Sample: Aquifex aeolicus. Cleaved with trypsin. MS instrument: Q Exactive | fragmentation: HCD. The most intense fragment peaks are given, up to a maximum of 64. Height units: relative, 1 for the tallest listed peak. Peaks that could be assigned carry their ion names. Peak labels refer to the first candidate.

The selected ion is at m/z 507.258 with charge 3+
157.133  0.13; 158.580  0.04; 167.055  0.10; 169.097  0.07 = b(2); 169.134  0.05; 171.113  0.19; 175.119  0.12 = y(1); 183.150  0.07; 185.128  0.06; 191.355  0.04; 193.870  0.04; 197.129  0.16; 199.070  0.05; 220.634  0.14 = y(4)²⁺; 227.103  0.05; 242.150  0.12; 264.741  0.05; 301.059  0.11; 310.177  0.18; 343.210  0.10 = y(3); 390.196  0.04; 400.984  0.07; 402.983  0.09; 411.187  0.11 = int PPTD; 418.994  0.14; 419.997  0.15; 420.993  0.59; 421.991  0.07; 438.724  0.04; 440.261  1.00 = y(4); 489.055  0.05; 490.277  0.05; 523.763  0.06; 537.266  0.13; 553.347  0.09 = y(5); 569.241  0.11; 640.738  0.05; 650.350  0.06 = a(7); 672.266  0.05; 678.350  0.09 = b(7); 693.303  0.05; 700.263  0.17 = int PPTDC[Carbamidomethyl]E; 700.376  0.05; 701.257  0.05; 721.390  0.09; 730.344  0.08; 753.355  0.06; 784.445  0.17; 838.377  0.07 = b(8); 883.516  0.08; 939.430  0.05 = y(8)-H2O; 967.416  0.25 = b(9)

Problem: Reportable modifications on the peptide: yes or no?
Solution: The answer is yes: carbamidomethylation on C8.

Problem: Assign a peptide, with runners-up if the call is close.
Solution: APVPPTDC[Carbamidomethyl]EIPPAR, probability 0.99

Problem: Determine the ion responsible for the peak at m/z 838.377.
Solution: m/z 838.377 is b(8): the first 8 residues (APVPPTDC), charge 1+.

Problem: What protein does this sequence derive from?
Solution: Ferredoxin oxidoreductase alpha subunit (forA2, O67229), residues 211 to 224.

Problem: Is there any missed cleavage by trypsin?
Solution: Zero.

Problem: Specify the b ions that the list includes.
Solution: b2, b7, b8 and b9.